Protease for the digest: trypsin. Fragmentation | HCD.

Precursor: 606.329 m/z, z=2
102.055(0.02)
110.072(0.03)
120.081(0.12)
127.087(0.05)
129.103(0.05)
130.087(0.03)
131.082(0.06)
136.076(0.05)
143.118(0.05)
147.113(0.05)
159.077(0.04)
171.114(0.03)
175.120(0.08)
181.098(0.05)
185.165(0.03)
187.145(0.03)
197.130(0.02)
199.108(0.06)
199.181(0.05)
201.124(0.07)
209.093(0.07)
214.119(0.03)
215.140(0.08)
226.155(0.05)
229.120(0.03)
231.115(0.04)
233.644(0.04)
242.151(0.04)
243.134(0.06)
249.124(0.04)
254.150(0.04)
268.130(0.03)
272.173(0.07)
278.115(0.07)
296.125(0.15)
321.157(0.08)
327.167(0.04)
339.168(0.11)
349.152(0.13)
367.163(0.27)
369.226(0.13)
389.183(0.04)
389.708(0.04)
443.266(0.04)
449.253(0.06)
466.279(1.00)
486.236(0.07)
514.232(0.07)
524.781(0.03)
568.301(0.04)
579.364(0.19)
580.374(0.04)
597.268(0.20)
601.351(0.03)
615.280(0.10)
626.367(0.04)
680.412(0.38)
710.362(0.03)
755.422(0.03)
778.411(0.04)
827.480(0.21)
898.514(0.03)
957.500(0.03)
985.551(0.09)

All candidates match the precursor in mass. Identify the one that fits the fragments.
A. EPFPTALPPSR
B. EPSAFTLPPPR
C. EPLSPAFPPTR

Best fit: B
Matched b and y ions: 2 for A, 9 for B and 2 for C.

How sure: 99%
Peak assignments:
175.120 y1
272.173 y2
369.226 y3
466.279 y4
579.364 y5
680.412 y6
827.480 y7
898.514 y8
985.551 y9
449.253 y4-NH3
209.093 b2-H2O
296.125 b3-H2O
367.163 b4-H2O
514.232 b5-H2O
615.280 b6-H2O
102.055 a1
199.108 a2
131.082 int. SA-CO
159.077 int. SA
187.145 int. TL-CO
197.130 int. TL-H2O
215.140 int. TL
231.115 int. FT-H2O
249.124 int. FT
120.081 immonium F